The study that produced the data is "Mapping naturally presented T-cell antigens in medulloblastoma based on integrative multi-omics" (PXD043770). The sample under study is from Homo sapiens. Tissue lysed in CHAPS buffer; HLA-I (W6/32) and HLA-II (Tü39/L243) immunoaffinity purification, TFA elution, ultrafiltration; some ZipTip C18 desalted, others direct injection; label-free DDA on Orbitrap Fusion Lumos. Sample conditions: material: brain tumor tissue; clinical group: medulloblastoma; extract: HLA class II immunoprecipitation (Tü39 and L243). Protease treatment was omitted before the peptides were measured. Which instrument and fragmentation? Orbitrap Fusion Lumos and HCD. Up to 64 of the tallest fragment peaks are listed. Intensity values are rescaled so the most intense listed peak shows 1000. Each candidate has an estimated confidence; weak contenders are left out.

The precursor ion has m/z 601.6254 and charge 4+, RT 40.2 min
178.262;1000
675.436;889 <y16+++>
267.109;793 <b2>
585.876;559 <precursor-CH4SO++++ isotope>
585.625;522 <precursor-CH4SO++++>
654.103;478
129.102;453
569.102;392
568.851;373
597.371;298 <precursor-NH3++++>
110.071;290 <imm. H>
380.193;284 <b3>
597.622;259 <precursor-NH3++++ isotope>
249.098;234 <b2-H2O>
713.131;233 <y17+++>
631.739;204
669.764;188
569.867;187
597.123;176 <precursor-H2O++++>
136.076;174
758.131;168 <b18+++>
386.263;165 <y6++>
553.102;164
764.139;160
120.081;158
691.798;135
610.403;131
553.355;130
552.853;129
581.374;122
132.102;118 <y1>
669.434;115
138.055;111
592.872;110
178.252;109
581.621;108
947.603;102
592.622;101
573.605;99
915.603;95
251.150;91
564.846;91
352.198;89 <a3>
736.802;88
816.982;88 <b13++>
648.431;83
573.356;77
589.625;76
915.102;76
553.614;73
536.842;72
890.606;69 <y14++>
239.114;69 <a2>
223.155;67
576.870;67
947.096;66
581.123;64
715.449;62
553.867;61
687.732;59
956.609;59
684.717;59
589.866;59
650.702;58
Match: (ac)-SHLPM(ox)KLLRKKIEKRNLKL 90%
Precursor error: +2.2 ppm | Bonds covered: 5 of 18 | Organism: Homo sapiens | Precursor neutral mass: 2402.472 Da | Stretches of unproven order: S1-H2, P4-M5, K6-E13, K14-K18